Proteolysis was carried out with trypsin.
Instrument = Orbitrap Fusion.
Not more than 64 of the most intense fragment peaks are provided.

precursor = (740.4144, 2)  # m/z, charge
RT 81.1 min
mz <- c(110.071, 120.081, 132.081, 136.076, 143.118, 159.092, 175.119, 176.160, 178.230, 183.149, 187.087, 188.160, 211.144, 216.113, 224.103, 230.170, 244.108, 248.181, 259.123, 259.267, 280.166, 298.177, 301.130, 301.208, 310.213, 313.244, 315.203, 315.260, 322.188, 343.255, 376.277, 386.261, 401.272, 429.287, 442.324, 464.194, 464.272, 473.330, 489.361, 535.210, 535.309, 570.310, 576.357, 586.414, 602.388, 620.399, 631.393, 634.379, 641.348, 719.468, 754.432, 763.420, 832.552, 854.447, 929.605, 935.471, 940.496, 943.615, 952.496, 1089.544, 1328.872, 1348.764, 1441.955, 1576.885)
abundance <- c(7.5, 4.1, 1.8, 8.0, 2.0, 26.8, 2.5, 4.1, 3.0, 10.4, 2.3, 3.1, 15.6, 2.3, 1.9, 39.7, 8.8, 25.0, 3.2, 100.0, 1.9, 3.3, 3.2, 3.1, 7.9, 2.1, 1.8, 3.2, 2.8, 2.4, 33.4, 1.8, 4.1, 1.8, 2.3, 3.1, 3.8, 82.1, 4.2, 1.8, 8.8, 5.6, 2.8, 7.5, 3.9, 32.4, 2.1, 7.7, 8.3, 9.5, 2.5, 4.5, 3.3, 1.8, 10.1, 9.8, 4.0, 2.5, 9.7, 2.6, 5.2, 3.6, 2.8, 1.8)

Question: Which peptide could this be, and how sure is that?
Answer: YGWGSPLVFPK(+229.16)
Est. probability: 0.99
Runners-up: none found

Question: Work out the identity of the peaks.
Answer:
immonium F: 120.081
immonium Y: 136.076
immonium W: 159.092
cleaved tag: 230.170
int. SPL-H2O: 280.166
int. SPL: 298.177
int. GWG: 301.130
int. PLV: 310.213
y1: 376.277
b4: 464.194
y2: 473.330
y3-H2O: 602.388
y3: 620.399
y4: 719.468
y5: 832.552
y6: 929.605

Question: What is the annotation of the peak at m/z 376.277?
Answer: The ion y1 gives the peak at m/z 376.277; it corresponds to the last residue (K), charge 1+.